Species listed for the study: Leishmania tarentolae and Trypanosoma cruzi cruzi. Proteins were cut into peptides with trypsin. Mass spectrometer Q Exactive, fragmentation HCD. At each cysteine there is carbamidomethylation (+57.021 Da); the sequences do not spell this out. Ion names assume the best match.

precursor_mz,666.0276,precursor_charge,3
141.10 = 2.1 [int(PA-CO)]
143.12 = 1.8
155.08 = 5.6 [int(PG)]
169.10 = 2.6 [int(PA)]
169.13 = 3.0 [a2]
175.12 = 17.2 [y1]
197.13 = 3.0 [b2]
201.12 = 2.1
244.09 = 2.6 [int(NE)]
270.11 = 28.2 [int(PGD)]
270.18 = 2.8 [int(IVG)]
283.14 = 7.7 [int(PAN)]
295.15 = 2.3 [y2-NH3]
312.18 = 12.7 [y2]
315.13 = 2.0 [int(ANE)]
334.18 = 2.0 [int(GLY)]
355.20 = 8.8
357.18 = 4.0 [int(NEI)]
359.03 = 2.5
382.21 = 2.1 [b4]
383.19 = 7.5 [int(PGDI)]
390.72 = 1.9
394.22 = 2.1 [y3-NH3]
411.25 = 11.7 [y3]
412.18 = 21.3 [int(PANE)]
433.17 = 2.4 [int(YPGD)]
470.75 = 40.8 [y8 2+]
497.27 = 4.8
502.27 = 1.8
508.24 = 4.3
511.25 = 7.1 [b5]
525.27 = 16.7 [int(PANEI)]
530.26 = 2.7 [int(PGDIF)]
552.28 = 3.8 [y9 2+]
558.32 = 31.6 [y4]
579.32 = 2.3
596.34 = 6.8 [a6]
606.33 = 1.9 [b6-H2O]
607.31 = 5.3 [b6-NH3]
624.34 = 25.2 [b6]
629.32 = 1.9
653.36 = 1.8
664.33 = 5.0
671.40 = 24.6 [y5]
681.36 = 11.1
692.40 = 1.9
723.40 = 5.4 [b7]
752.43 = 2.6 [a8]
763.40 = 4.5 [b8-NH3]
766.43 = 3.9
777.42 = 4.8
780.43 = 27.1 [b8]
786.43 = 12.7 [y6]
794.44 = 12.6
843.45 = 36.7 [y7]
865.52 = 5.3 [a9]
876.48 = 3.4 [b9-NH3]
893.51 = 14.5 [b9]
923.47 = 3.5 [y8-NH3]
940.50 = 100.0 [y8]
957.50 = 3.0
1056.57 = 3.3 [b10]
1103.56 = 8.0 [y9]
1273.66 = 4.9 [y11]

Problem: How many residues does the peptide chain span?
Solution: 18 residues long.

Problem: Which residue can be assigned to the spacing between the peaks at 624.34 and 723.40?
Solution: The gap comes to 99.06. The residue that fits is valine (V), residue mass 99.07.

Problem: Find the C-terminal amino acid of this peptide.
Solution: Arginine, R.

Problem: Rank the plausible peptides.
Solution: VPANEIVGLYPGDIFVHR
Assignment confidence: fairly confident, 95%
Also possible: none

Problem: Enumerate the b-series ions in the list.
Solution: b2, b4, b5, b6, b7, b8, b9 and b10.

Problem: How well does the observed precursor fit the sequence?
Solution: The mass error is +1.6 ppm, as the calculated m/z is 666.0265.